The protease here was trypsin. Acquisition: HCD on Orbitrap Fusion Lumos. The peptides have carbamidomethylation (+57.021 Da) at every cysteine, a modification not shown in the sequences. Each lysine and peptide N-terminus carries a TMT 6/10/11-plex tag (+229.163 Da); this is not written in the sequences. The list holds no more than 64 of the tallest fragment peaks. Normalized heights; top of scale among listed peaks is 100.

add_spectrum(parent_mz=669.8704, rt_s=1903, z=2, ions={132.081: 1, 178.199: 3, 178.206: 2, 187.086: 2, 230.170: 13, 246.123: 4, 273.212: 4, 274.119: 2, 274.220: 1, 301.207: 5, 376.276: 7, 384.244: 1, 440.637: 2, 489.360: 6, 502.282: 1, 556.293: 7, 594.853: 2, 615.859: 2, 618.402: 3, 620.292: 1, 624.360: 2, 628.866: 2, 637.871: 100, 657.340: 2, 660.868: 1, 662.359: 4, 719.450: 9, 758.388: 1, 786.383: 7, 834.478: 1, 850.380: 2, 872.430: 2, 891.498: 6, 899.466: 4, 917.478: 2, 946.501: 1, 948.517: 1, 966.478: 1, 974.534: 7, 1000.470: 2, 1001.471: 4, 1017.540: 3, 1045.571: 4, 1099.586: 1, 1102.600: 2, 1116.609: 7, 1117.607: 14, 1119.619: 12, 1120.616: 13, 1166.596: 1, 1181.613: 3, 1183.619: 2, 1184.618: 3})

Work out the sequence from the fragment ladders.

The precursor m/z of 669.8704 at charge 2+ translates to a neutral mass of 1337.726 Da.

Reading the y ions from the C-terminus, with water plus a proton (19.018) as the start:
y1 376.276: +357.258 = K(+229.16)
y2 489.360: +113.084 = L/I
y3 618.402: +129.042 = E
y4 719.450: +101.048 = T
y5 834.478: +115.028 = D
y6 891.498: +57.020 = G
MH+ exceeds the last y ion by 447.24, corresponding to a gap consistent with A + M(+15.99), or M + S, after taking off the terminal +229.16

b ions in order from the N-terminus, measured from a proton (1.007):
b1 301.207: +300.200 = A with the terminal +229.16
b? 620.292: +319.085 = residues not identified by this step
b? 850.380: +230.088 = a gap consistent with E + T
Going from the last b ion to the whole peptide (MH+ minus water): 470.34 = a gap consistent with K(+229.16) + L/I

b 301.207 plus y 891.498 differs from the neutral mass plus two protons by 147.04 = M(+15.99)

Record: peptide AM(ox)GDTEIK, matched; mass 1337.727 Da, calculated. The masses do not tell L from I, so that choice is not read from the ladders.

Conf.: almost certain, 99%
Peak annotations:
m/z 376.276: y1 +K
m/z 489.360: y2 +I
m/z 618.402: y3 +E
m/z 719.450: y4 +T
m/z 834.478: y5 +D
m/z 891.498: y6 +G
m/z 301.207: b1 +A
m/z 620.292: b4 +M(ox)GD
m/z 850.380: b6 +TE
m/z 974.534: y7-CH4SO
m/z 384.244: b2-CH4SO
m/z 556.293: b4-CH4SO
m/z 657.340: b5-CH4SO
m/z 786.383: b6-CH4SO
m/z 899.466: b7-CH4SO
m/z 273.212: a1
m/z 637.871: precursor-CH4SO++
m/z 660.868: precursor-H2O++
m/z 230.170: cleaved tag